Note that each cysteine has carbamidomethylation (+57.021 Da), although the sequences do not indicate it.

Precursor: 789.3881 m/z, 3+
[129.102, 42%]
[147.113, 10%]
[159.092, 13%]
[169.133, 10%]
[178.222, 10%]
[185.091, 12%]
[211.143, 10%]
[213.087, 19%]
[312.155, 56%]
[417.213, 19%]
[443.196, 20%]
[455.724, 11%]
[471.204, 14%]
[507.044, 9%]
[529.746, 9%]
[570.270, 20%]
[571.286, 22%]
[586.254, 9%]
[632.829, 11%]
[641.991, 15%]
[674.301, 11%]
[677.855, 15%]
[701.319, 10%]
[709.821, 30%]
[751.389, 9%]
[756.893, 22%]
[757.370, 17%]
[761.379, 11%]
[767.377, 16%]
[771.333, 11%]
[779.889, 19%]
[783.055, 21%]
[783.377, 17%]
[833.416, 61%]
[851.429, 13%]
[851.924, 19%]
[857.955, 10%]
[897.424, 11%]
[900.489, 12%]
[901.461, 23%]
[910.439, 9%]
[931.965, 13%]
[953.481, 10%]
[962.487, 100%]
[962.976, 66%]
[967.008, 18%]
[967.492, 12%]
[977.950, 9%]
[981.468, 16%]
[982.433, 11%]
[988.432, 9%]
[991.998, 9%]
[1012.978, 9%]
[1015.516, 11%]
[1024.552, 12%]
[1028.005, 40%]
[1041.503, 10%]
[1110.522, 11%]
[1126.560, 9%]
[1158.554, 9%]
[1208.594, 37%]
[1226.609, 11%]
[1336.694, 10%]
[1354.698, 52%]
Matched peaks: y_17²⁺ at 962.49 | b_3 at 312.16 | y_12 at 1354.70 | y_1-H2O at 129.10 | y_18²⁺ at 1028.01 | b_4 at 443.20 | int PQNMV at 570.27 | b_2 at 213.09 | prec-H2O³⁺ at 783.38 | y_12²⁺ at 677.86 | int MPQN at 471.20 | a_2 at 185.09 | y_8 at 900.49 | b_20²⁺ at 1110.52 | y_9 at 1015.52 | y_1 at 147.11 | y_17-H2O²⁺ at 953.48 | y_12-H2O at 1336.69
Top hit: DPVMPQNMVPLEDSNSHSLKK [90%]
Modifications: none
Formula: C100H164N28O34S2
Calculated mass: 2365.1406 Da
Bonds covered: 7 of 20

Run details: Experimental condition: run type: standard. Precursor fragmentation: HCD. The peptides are synthetic standards.